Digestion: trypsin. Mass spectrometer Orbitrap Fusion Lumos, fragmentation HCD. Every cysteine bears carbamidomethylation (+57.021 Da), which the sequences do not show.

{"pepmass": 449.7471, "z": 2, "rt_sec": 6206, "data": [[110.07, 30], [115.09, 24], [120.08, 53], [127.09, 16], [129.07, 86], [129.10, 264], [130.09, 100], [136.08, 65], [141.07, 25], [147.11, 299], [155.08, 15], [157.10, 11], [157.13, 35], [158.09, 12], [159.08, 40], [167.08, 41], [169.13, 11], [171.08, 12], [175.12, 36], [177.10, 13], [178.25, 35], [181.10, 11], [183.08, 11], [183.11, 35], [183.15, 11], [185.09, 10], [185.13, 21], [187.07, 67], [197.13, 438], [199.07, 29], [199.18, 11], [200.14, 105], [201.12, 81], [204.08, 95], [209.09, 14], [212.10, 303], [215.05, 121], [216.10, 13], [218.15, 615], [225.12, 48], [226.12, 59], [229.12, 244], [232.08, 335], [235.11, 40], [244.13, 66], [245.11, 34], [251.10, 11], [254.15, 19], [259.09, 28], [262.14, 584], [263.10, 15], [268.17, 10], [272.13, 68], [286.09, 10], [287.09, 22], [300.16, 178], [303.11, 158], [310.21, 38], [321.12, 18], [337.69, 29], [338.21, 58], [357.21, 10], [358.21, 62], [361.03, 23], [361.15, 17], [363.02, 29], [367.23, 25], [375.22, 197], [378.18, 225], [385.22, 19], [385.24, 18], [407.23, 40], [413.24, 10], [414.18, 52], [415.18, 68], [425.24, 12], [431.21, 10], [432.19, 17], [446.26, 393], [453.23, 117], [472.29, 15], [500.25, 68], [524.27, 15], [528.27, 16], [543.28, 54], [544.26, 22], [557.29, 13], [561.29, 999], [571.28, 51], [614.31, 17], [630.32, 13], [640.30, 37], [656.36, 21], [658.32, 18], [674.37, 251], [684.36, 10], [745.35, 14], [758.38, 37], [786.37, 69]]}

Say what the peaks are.
y_1 +K 147.11; y_2 +D 262.14; y_3 +L 375.22; y_4 +A 446.26; y_6 +VE 674.37; y_6(2+) 337.69; b_2 +(pyro)-QL 225.12; b_4 +VE 453.23; b_5 +A 524.27; y_1-H2O 129.10; y_1-NH3 130.09; y_2-H2O 244.13; y_2-NH3 245.11; y_3-H2O 357.21; y_5-H2O 557.29; y_6-H2O 656.36; a_2 197.13; a_4 425.24; internal-VEA 300.16; internal-LVEA 413.24

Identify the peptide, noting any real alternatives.
(pyro)-QLVEALDK 0.98

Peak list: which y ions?
y1, y2, y3, y4 and y6.